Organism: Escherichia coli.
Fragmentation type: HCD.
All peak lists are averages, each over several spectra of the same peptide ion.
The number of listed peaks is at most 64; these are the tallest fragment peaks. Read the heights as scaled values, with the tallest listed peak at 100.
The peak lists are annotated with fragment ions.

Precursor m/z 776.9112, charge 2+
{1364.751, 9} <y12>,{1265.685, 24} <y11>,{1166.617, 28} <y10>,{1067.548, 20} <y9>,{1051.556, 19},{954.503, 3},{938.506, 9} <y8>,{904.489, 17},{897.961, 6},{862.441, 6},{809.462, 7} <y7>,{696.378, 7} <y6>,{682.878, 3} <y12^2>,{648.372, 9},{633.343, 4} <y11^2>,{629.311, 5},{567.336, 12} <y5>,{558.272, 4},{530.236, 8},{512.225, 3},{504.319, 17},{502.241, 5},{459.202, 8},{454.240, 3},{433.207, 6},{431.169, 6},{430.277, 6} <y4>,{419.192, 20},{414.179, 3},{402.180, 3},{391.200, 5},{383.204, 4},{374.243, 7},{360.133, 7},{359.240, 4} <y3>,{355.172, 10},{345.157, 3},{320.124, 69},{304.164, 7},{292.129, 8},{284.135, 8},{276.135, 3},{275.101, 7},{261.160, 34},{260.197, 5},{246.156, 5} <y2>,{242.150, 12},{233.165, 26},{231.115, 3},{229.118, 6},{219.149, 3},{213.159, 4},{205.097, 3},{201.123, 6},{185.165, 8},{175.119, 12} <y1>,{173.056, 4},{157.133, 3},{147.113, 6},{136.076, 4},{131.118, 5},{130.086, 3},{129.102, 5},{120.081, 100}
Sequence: GMVVVEELEHALAR
Certainty: 99%
Lower-ranked matches: none in contention
Chemical formula: C67H113N19O21S
Matched intensity: 22%
Backbone bonds with an ion: 12 of 13
From protein: 3-oxoacyl-[acyl-carrier-protein] synthase 1 (fabB, P0A953)
Species: Escherichia coli
Order not shown by the fragments: G1-M2